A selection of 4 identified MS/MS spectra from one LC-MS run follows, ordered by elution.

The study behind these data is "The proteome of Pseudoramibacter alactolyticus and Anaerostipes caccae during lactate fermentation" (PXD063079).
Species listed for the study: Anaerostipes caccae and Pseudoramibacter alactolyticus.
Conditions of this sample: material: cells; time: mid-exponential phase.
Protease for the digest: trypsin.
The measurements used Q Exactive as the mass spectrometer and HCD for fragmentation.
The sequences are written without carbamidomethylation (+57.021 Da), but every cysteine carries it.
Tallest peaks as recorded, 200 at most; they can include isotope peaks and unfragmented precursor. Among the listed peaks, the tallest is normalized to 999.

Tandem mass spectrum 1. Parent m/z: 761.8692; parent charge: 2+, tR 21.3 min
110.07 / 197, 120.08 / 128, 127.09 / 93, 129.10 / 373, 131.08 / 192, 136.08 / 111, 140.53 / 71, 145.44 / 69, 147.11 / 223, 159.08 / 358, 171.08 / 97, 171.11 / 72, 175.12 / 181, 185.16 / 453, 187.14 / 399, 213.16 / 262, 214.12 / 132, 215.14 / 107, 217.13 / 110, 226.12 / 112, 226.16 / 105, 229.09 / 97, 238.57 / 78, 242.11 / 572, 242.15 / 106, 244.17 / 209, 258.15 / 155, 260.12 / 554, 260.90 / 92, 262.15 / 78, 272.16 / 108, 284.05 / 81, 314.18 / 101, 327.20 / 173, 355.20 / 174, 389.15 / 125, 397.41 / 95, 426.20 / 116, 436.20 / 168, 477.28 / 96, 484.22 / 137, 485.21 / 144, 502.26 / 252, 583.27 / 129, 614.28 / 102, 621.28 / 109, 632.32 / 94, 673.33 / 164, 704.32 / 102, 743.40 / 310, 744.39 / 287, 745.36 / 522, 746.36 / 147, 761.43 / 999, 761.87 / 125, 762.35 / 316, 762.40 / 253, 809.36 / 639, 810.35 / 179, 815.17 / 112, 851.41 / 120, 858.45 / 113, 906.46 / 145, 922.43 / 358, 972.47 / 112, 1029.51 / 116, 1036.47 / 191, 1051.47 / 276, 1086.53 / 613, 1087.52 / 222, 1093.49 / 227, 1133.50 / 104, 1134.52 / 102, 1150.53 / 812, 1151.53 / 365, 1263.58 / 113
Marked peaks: y1+ +R at 175.12, y4+ +GGM(+15.99) at 436.20, y6+ +NA at 621.28, y8+ +ST at 809.36, y9+ +I at 922.43, y10+ +N at 1036.47, y11+ +G at 1093.49, y12+ +G at 1150.53, y13++ +I at 632.32, b2+ +SA at 159.08, b3+ +T at 260.12, y7-H2O+ at 704.32, y8-CH4SO+ at 745.36, y9-CH4SO+ at 858.45, y11-CH4SO+ at 1029.51, y12-CH4SO+ at 1086.53, y12-NH3+ at 1133.50, b3-H2O+ at 242.11, b4-H2O+ at 355.20, b7-H2O+ at 583.27, a2+ at 131.08, parent++ at 761.87, internal GGN at 229.09, internal TIG at 272.16, y8-CH4SO+ iso1 at 746.36, y8+ iso1 at 810.35, y12+ iso1 at 1151.53
Likeliest peptide: SATIGGNISTNAGGM(+15.99)R 0.99
Elemental formula: C59H103N21O24S; Precursor error: +2.2 ppm; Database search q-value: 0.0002; Neutral mass: 1521.724 Da; Residues whose order the peaks leave open: S1-A2, S9-T10, N11-A12, G13-M15

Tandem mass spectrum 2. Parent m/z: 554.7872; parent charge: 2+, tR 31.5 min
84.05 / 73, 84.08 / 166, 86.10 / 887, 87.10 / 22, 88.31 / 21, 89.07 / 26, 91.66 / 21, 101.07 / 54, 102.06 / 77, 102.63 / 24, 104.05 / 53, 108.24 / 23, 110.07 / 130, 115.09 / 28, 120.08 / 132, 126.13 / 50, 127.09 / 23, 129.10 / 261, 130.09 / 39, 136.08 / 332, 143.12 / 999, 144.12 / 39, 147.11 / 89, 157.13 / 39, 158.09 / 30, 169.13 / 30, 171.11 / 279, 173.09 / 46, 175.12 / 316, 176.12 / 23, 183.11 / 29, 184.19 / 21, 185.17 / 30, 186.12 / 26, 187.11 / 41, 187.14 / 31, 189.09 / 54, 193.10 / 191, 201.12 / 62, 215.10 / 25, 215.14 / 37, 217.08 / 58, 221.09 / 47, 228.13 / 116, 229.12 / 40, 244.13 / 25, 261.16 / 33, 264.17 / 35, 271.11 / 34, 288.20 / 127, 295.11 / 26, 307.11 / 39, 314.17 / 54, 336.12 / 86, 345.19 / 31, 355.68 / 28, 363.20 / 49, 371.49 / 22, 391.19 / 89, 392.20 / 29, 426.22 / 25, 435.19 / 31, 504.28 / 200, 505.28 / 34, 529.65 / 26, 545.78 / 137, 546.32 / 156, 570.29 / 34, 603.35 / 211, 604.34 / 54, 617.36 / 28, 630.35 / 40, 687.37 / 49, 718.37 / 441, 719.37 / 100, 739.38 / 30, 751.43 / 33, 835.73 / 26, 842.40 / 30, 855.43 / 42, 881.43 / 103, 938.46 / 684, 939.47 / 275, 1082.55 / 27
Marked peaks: y1+ +R at 175.12, y4+ +LTD at 504.28, y5+ +V at 603.35, y7+ +YD at 881.43, y8+ +G at 938.46, b2+ +GI at 171.11, b3+ +G at 228.13, b4+ +Y at 391.19, b7+ +DVL at 718.37, y1-NH3+ at 158.09, a2+ at 143.12, a4+ at 363.20, parent-H2O++ at 545.78, internal DV-CO at 187.11, internal LT-CO at 187.14, internal TD-CO at 189.09, internal GY-CO at 193.10, internal DV at 215.10, internal LT at 215.14, internal TD at 217.08, internal GY at 221.09, internal GYD at 336.12, internal GYDV at 435.19, Imm-L/I at 86.10, Imm-Y at 136.08, Imm-L/I iso1 at 87.10, a2+ iso1 at 144.12, y1+ iso1 at 176.12, y8+ iso1 at 939.47
Likeliest peptide: GIGYDVLTDR 0.99
Elemental formula: C48H77N13O17; Precursor error: +3.4 ppm; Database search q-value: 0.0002; Neutral mass: 1107.560 Da; Residues whose order the peaks leave open: G1-I2, T8-D9

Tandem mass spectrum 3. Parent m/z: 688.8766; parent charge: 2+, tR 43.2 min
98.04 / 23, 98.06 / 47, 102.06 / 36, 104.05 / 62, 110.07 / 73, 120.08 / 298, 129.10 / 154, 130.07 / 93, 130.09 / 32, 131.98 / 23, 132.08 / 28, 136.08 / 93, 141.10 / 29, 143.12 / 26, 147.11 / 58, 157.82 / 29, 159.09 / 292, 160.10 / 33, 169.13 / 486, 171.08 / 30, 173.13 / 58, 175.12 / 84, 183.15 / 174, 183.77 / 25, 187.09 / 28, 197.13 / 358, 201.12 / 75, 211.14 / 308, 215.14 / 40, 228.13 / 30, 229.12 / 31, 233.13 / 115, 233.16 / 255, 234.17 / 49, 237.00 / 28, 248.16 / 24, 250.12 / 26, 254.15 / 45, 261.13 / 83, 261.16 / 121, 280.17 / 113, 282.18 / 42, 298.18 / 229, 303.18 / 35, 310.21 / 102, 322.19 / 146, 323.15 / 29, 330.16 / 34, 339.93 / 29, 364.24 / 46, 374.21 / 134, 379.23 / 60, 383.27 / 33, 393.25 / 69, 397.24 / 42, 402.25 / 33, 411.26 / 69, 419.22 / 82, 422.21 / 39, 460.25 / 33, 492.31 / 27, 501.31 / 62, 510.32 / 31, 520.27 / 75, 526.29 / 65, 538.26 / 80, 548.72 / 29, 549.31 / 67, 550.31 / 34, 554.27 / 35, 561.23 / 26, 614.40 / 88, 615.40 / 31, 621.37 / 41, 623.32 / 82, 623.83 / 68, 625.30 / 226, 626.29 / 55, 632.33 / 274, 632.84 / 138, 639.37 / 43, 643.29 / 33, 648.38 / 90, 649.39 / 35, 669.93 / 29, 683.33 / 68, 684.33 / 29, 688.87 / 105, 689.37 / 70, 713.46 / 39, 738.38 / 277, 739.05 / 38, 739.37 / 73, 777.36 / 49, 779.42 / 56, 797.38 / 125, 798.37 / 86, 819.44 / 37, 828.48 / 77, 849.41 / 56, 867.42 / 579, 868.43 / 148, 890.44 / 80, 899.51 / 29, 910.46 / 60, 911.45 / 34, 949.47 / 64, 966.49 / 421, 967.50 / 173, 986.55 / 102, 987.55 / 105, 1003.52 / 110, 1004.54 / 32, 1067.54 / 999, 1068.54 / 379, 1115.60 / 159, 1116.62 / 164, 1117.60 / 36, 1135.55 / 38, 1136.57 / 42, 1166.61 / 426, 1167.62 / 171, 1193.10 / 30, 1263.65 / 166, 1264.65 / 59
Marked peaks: y1+ +R at 175.12, y2+ +F at 322.19, y4+ +SE at 538.26, y5+ +S at 625.30, y6+ +L at 738.38, y7+ +E at 867.42, y8+ +V at 966.49, y9+ +T at 1067.54, y10+ +V at 1166.61, y11+ +P at 1263.65, y11++ at 632.33, b2+ +IP at 211.14, b3+ +V at 310.21, b4+ +T at 411.26, b5+ +V at 510.32, b6+ +E at 639.37, y7-H2O+ at 849.41, y8-NH3+ at 949.47, y11-H2O++ at 623.32, b4-H2O+ at 393.25, b5-H2O+ at 492.31, a2+ at 183.15, a4+ at 383.27, parent++ at 688.87, internal PV-CO at 169.13, internal VT-CO at 173.13, internal PV at 197.13, internal VT at 201.12, internal VE at 229.12, internal PVT-H2O at 280.17, internal PVT at 298.18, internal TVE at 330.16, internal PVTV at 397.24, internal PVTVE at 526.29, Imm-E at 102.06, Imm-F at 120.08, y11-H2O++ iso1 at 623.83, y11++ iso1 at 632.84, parent++ iso1 at 689.37, y6+ iso1 at 739.37, y7+ iso1 at 868.43, y8+ iso1 at 967.50, y9+ iso1 at 1068.54, y10+ iso1 at 1167.62, y11+ iso1 at 1264.65
Likeliest peptide: IPVTVELSSEFR 0.99
Elemental formula: C62H101N15O20; Precursor error: +2.8 ppm; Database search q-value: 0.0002; Neutral mass: 1375.739 Da; Residues whose order the peaks leave open: S9-E10
Likely co-fragmented peptide: FIESADVLVVAGR [z=2] - b2+ at 261.16, y3+ at 303.18, y4+ at 402.25, y5+ at 501.31, y6+ at 614.40

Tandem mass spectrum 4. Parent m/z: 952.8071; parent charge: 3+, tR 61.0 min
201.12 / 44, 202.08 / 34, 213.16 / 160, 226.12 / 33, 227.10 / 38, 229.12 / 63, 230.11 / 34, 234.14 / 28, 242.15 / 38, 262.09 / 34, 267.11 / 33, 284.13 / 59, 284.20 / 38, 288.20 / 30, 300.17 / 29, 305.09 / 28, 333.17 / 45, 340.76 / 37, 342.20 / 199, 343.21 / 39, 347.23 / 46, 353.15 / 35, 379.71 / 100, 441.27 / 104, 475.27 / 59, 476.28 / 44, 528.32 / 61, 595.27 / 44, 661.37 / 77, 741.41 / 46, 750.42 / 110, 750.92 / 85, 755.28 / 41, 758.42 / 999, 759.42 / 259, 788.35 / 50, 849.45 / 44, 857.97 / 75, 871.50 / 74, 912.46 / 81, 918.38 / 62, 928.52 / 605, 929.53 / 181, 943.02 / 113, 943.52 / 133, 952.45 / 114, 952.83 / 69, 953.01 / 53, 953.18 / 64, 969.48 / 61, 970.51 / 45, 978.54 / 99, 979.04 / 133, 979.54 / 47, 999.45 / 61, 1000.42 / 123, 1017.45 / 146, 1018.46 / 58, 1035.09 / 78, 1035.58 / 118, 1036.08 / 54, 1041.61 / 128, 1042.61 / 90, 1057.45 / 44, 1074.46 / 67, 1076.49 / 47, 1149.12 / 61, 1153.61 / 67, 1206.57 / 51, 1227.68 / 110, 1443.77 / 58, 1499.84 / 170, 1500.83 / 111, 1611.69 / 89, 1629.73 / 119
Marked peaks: y4+ at 475.27, y6+ +SV at 661.37, y7+ +P at 758.42, y7++ at 379.71, y8+ +I at 871.50, y9+ +G at 928.52, y10+ +L at 1041.61, y11+ +W at 1227.68, y13+ +SE at 1443.77, b2+ +QT at 230.11, b9+ at 918.38, b10+ +V at 1017.45, b11+ +G at 1074.46, b16+ at 1629.73, b10-H2O+ at 999.45, b10-NH3+ at 1000.42, b11-NH3+ at 1057.45, b16-H2O+ at 1611.69, internal IS at 201.12, internal SN at 202.08, internal PE at 227.10, internal GPE at 284.13, internal LGI at 284.20, y7+ iso1 at 759.42, y9+ iso1 at 929.53, y10+ iso1 at 1042.61
Likeliest peptide: QTTDGDTAQVGPEISEWLGIPSVSNVR 0.90
Elemental formula: C122H194N34O45; Precursor error: +2.0 ppm; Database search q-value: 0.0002; Neutral mass: 2855.399 Da; Residues whose order the peaks leave open: Q1-T2, T3-Q9, P12-I14, S15-E16, S22-V23, S24-R27